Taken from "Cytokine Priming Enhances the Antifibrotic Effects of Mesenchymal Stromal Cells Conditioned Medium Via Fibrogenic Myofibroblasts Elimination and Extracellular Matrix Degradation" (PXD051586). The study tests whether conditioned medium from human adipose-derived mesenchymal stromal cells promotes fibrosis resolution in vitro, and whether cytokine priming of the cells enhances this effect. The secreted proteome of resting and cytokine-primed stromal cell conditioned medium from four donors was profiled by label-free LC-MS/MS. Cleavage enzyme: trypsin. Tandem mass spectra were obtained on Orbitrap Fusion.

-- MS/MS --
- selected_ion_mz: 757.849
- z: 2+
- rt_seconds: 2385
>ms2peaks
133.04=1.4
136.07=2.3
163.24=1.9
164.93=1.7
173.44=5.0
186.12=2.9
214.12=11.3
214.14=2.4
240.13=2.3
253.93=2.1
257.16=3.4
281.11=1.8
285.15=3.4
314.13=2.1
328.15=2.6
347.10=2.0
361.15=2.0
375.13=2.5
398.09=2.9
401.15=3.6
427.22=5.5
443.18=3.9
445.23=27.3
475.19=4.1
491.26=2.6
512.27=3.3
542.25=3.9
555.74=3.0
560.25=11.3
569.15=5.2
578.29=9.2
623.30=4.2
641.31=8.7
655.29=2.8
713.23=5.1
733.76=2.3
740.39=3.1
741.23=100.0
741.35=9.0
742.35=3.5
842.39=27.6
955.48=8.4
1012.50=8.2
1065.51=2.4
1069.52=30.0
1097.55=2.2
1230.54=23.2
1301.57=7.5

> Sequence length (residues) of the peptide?
16 residues in total.

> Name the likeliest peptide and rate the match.
GGVAC(cm)GGLTYSSTAGR (very high, 99%)

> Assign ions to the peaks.
491.26 is y5 | 578.29 is y6 | 741.35 is y7 | 842.39 is y8 | 955.48 is y9 | 1012.50 is y10 | 1069.52 is y11 | 1230.54 is y12 | 1301.57 is y13 | 214.12 is b3 | 285.15 is b4 | 655.29 is b8-H2O | 186.12 is a3 | 257.16 is a4 | 347.10 is internal AC(cm)GG | 136.07 is Y immonium

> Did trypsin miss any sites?
It has none.

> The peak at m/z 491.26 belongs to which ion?
That's y5 at m/z 491.26, in other words the last 5 residues (STAGR), charge 1+.

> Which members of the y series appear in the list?
y5, y6, y7, y8, y9, y10, y11, y12 and y13.